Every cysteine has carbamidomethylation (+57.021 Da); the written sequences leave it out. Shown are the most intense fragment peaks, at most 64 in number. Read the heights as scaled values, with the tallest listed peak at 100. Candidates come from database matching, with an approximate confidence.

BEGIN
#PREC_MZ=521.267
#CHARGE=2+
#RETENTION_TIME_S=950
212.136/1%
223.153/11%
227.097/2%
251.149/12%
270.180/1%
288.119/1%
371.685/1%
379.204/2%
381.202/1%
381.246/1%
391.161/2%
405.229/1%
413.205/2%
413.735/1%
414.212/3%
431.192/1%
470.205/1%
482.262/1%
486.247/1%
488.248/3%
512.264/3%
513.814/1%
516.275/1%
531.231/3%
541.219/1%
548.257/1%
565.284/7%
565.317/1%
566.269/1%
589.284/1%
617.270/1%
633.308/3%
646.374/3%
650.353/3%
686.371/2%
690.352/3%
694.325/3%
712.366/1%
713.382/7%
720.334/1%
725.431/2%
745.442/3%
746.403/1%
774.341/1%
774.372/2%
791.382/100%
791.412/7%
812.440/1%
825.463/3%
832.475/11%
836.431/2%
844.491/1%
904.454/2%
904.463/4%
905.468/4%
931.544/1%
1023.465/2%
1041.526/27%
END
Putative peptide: HLPEWGFR
Conf.: almost certain
Calculated monoisotopic mass: 1040.5192 Da; Intensity explained: 55%; From protein: Dolichyl-phosphate-mannose--protein mannosyltransferase 3 (PMT3, P47190); Location: 492-499; Taxon: Saccharomyces cerevisiae; Neutral mass: 1040.519 Da; Order not fixed by the main ion series: F7-R8
Annotation: 791.382 y6 | 251.149 b2 | 223.153 a2 | 565.284 y4 | 905.468 y7 iso1 | 904.463 y7 | 694.325 y5 | 512.264 parent-H2O^2 | 379.204 y3 | 548.257 y4-NH3 | 720.334 b6 | 617.270 int(PEWGF) | 774.341 y6-NH3

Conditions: The sample material stems from Saccharomyces cerevisiae. Isolated vacuoles digested with the iST kit; label-free DDA-PASEF on a timsTOF Pro; searched against UniProt yeast with PEAKS Studio X at 1% FDR. Conditions of this sample: strain: BY4741; material: isolated vacuoles; genotype: vps35 deletion; time: stationary phase. Digested with trypsin. Instrument | timsTOF Pro.